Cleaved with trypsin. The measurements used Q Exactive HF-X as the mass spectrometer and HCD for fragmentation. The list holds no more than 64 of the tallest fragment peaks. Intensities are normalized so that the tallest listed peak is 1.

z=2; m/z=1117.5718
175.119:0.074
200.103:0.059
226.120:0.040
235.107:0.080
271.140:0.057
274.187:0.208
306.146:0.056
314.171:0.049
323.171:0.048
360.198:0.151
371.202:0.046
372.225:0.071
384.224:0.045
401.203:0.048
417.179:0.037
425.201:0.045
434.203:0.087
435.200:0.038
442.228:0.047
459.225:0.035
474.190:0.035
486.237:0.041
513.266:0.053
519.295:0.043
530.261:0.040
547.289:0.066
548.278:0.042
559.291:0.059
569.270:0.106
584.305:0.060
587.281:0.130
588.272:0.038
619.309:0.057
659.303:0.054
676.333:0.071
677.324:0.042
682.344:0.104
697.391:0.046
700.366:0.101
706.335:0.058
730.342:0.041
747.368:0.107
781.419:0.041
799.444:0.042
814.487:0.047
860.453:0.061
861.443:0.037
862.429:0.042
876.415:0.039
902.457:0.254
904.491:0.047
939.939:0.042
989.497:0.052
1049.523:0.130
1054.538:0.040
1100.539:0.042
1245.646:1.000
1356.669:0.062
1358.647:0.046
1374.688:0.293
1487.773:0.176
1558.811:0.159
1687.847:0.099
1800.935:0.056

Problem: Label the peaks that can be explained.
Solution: {"175.119": "y1", "200.103": "AQ internal", "235.107": "b2", "271.140": "AAQ internal", "274.187": "y2", "306.146": "b3", "314.171": "LEA internal", "371.202": "y3-H2O", "384.224": "AAQL internal", "417.179": "b4-NH3", "434.203": "b4", "442.228": "AQLE internal", "519.295": "a5", "530.261": "b5-NH3", "547.289": "b5", "619.309": "y5", "659.303": "b6-NH3", "676.333": "b6", "706.335": "y6", "730.342": "b7-NH3", "747.368": "b7", "860.453": "b8", "902.457": "y8", "989.497": "b9", "1049.523": "y9", "1245.646": "y11", "1356.669": "y12-H2O", "1374.688": "y12", "1487.773": "y13", "1558.811": "y14", "1687.847": "y15", "1800.935": "y16"}

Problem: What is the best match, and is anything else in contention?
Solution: YAAQLEALEPVFPVSETDVR
Confidence: firm

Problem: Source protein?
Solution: BRO1 domain-containing protein (Esi_0017_0013, D7FMH5), residues 43 to 62.